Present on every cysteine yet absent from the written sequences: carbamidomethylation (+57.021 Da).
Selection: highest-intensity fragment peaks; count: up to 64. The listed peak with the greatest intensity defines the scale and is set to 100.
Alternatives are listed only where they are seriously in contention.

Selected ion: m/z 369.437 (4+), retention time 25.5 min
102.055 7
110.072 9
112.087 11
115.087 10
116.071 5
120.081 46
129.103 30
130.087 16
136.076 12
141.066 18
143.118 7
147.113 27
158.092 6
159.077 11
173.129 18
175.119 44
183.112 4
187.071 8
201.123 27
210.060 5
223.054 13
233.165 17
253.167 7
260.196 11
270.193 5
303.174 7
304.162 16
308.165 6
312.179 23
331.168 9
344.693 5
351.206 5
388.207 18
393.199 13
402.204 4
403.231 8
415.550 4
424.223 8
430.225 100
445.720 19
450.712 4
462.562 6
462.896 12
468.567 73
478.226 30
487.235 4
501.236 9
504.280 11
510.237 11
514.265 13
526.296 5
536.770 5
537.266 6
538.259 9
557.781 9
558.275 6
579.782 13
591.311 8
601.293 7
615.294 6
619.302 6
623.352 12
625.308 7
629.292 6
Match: ADLREDRDTVER 99%
Intensity explained: 50%; Backbone bonds with an ion: 10 of 11; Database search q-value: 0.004; Protein match: Ras-related protein ced-10 (ced-10, Q03206); Protein positions: 117-128; Species: Caenorhabditis elegans
Peak identities: 102.055 is immonium E | 112.087 is immonium R-17 | 158.092 is y1-17 | 159.077 is a2 | 173.129 is internal TV-28 | 175.119 is y1 | 183.112 is internal TV-18 | 187.071 is b2 | 201.123 is internal TV | 270.193 is internal LR | 304.162 is y2 | 388.207 is y6(2+) | 403.231 is y3 | 430.225 is y10(3+) | 445.720 is y7(2+) | 468.567 is y11(3+) | 501.236 is y8-18(2+) | 504.280 is y4 | 510.237 is y8(2+) | 514.265 is internal DLRE | 579.782 is y9-17(2+) | 601.293 is y5-18 | 619.302 is y5

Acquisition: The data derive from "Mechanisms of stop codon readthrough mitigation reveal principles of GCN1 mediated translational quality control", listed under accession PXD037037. The study's record names Caenorhabditis elegans and Homo sapiens. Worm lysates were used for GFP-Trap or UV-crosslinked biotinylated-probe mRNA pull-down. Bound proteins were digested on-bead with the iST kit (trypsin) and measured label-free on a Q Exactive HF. The protease here was trypsin. Spectra were recorded on Q Exactive HF using HCD fragmentation.